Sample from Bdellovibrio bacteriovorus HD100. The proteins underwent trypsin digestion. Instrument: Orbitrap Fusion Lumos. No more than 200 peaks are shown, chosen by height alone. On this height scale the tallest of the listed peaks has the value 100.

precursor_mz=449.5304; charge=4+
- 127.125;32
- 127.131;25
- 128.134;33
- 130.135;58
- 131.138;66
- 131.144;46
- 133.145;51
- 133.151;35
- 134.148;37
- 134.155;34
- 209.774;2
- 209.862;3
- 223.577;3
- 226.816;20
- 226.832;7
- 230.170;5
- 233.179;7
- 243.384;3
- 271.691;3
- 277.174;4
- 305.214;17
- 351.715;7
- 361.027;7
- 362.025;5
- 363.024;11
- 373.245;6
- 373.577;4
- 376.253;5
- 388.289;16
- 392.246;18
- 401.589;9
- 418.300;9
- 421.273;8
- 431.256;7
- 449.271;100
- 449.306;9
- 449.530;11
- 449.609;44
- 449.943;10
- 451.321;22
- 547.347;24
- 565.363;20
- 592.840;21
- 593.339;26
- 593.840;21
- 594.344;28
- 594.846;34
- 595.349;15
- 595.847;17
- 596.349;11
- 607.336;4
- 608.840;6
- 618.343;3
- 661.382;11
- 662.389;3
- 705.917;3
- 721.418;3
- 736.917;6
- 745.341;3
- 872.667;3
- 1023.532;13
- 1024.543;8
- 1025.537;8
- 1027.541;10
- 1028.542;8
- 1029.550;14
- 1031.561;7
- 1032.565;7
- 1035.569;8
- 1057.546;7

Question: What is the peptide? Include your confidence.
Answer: [+304.2071]-IQDK[+304.2071]HNK[+304.2071] [0.99]

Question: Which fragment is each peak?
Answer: 127.125 (tag reporter) | 127.131 (tag reporter) | 128.134 (tag reporter) | 130.135 (tag reporter) | 131.138 (tag reporter) | 131.144 (tag reporter) | 133.145 (tag reporter) | 133.151 (tag reporter) | 134.148 (tag reporter) | 134.155 (tag reporter) | 305.214 (whole tag) | 351.715 (y3^2) | 418.300 (b1) | 449.530 (p^4) | 451.321 (y1) | 547.347 (b4^2) | 565.363 (y2) | 661.382 (b3) | 662.389 (b3 isotope)

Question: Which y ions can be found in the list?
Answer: y1, y2 and y3.

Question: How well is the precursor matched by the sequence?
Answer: The m/z calculates to 449.5306, so the error is -0.5 ppm.